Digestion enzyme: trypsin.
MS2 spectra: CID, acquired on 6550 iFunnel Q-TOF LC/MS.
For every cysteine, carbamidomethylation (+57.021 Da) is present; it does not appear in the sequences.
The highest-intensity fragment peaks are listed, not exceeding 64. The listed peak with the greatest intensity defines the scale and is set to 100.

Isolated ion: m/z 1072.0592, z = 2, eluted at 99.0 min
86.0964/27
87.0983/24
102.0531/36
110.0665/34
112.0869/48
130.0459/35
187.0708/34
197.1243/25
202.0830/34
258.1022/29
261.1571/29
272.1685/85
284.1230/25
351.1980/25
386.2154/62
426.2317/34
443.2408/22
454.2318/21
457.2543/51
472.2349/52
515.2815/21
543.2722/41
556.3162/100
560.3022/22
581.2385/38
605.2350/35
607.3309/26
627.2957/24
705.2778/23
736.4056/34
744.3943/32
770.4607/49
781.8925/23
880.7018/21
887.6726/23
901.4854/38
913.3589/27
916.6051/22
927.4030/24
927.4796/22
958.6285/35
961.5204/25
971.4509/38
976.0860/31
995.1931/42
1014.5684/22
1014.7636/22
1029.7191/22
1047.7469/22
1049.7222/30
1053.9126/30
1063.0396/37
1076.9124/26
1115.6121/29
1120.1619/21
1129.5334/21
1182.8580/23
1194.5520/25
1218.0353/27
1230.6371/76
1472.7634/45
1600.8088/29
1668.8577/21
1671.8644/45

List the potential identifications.
AGELTAQELDTLMTIVANPR, confident, 99%

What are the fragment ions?
86.0964 imm(L/I), 102.0531 imm(E), 112.0869 imm(R-NH3), 187.0708 GE internal, 258.1022 b3, 272.1685 y2, 386.2154 y3, 454.2318 b5-H2O, 457.2543 y4, 472.2349 b5, 515.2815 a6, 543.2722 b6, 556.3162 y5, 770.4607 y7, 901.4854 y8, 1014.5684 y9, 1063.0396 p-H2O++, 1115.6121 y10, 1129.5334 b11, 1230.6371 y11, 1472.7634 y13, 1600.8088 y14, 1668.8577 b16-H2O, 1671.8644 y15

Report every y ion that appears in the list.
y2, y3, y4, y5, y7, y8, y9, y10, y11, y13, y14 and y15.

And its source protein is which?
40S ribosomal protein S18 (L484_004459, W9QUI9, Morus notabilis), residues 56 to 75.

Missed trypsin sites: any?
None.

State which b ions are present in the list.
b3, b5, b6 and b11.